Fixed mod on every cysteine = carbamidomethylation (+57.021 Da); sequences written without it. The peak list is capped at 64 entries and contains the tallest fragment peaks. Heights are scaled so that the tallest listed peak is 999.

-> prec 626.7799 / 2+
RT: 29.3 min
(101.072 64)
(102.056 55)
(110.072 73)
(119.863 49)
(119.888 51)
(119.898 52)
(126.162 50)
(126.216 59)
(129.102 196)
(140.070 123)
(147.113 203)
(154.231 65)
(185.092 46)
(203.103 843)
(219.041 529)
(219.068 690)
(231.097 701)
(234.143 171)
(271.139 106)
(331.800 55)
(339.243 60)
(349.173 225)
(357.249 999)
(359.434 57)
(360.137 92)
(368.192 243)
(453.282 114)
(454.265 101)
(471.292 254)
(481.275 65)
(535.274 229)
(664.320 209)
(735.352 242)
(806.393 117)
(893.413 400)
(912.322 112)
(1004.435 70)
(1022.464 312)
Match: TEESAAESVDSK
Match confidence: firm, 99%
Elemental formula: C49H81N13O25 | Matched intensity: 49% | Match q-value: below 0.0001 | Taxon: Drosophila melanogaster | Order not shown by the fragments: T1-E2, S8-V9
Annotated peaks:
147.113	y(1)
234.143	y(2)
349.173	y(3)
535.274	y(5)
664.320	y(6)
735.352	y(7)
806.393	y(8)
893.413	y(9)
1022.464	y(10)
231.097	b(2)
360.137	b(3)
129.102	y(1)-H2O
203.103	a(2)
102.056	E immonium

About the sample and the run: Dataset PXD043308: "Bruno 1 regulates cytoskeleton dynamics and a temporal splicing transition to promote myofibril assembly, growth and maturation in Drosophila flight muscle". Biological source: Drosophila melanogaster. Conditions of this sample: material: flight muscle. The proteins had been digested by trypsin. The measurements used Q Exactive HF as the mass spectrometer and HCD for fragmentation.